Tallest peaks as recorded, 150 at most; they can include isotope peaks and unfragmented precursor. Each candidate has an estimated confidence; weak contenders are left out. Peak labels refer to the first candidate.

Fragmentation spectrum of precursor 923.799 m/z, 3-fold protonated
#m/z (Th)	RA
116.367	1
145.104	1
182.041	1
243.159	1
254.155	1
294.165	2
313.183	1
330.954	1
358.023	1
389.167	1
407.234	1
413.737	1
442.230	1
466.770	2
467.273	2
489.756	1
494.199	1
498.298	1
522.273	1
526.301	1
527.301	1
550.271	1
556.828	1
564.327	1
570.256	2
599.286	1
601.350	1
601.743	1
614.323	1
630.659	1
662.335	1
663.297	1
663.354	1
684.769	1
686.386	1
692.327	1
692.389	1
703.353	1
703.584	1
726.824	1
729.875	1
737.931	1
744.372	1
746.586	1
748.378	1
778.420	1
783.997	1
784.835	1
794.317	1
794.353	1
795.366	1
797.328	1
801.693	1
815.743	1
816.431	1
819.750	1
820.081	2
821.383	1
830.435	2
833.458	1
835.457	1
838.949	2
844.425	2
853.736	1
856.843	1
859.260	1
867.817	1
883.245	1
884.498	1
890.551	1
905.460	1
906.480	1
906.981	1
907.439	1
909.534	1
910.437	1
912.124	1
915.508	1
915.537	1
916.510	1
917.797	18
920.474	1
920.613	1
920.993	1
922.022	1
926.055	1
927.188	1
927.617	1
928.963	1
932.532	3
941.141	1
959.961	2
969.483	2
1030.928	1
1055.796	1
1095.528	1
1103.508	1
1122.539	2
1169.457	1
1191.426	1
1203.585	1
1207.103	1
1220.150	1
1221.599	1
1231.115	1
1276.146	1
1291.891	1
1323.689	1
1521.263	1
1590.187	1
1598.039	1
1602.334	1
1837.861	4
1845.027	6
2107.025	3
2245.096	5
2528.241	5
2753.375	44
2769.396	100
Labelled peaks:
| m/z | ion |
|---|---|
| 570.256 | y4 |
| 794.353 | y6 +SH |
| 907.439 | y7 +L |
| 1095.528 | y9 +ST |
| 663.297 | y11^2 +ET |
| 821.383 | y15^2 |
| 1837.861 | y17 +PV |
| 2107.025 | y20 +GLV |
| 1122.539 | y21^2 +H |
| 2528.241 | y25 |
| 313.183 | b3 +QIA |
| 526.301 | b6 +GGV |
| 663.354 | b7 +H |
| 833.458 | b9 +GL |
| 932.532 | b10 +V |
| 466.770 | b10^2 |
| 294.165 | y2-H2O |
| 389.167 | y6-NH3^2 |
| 910.437 | y17-H2O^2 |
| 959.961 | y18-H2O^2 |
| 703.353 | b8-NH3 |
| 816.431 | b9-NH3 |
| 915.508 | b10-NH3 |
| 778.420 | b17-H2O^2 |
| 917.797 | parent-H2O^3 |
| 2769.396 | parent |
| 467.273 | b10^2 13C |
| 527.301 | b6 13C |
Peptide: QIAGGVHGLVPVGTTGETSTLSHEEHR
Certainty: 90%
Mods: none; Calculated monoisotopic mass: 2768.3842 Da; Share of listed intensity explained: 57%; Protein match: 4-hydroxy-tetrahydrodipicolinate synthase (dapA, Q9A900); Residues: 34-60; Protein's organism: Caulobacter vibrioides; Precursor neutral mass: 2768.375 Da; Residues whose order the peaks leave open: Q1-I2, G4-V6, G8-L9, P11-V12, G13-G16, E17-T18, S19-T20, S22-H23, E24-R27

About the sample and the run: Origin (species): Caulobacter vibrioides NA1000. Conditions of this sample: strain: NA1000; medium: PYE. Peptides were produced with trypsin as the protease. Instrument: timsTOF Pro.